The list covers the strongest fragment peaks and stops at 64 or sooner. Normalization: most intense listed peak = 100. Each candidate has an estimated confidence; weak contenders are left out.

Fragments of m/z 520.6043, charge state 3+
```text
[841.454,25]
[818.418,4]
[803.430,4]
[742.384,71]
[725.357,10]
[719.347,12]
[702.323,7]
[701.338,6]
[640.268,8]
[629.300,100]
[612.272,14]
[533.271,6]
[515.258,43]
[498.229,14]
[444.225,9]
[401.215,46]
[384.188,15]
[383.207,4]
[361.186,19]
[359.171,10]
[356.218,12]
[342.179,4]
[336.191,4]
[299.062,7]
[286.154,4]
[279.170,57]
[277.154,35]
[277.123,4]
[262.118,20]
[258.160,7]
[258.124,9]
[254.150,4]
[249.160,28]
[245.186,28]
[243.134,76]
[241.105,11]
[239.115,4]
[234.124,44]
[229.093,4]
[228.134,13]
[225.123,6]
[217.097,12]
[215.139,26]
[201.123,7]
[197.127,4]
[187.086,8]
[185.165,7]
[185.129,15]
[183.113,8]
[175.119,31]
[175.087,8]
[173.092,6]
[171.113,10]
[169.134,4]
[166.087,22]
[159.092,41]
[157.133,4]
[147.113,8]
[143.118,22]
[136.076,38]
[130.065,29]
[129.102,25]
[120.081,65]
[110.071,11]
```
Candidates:
1. NFVTAWVINNPER | 99%
Calculated mass: 1558.7892 Da; Precursor mass error: +1.2 ppm; Intensity explained: 55%; Cleavages seen: 9 of 12; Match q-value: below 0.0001; Measured neutral mass: 1558.791 Da; Stretches of unproven order: N1-F2, T4-A5, P11-E12
Peak identities: 120.081: imm(F) | 159.092: imm(W) | 173.092: internal TA | 175.119: y1 | 183.113: internal VT-H2O | 201.123: internal VT | 228.134: internal IN | 229.093: internal NN | 234.124: a2 | 258.124: internal AW | 262.118: b2 | 286.154: y2-H2O | 342.179: internal INN | 359.171: internal TAW | 361.186: b3 | 383.207: y3-H2O | 384.188: y3-NH3 | 401.215: y3 | 444.225: b4-H2O | 498.229: y4-NH3 | 515.258: y4 | 533.271: b5 | 612.272: y5-NH3 | 629.300: y5 | 701.338: b6-H2O | 702.323: b6-NH3 | 719.347: b6 | 725.357: y6-NH3 | 742.384: y6 | 818.418: b7 | 841.454: y7

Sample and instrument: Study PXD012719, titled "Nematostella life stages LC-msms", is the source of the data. Source organism: Nematostella vectensis. Digestion: trypsin. Instrument used: Q Exactive. Fragmentation used: HCD.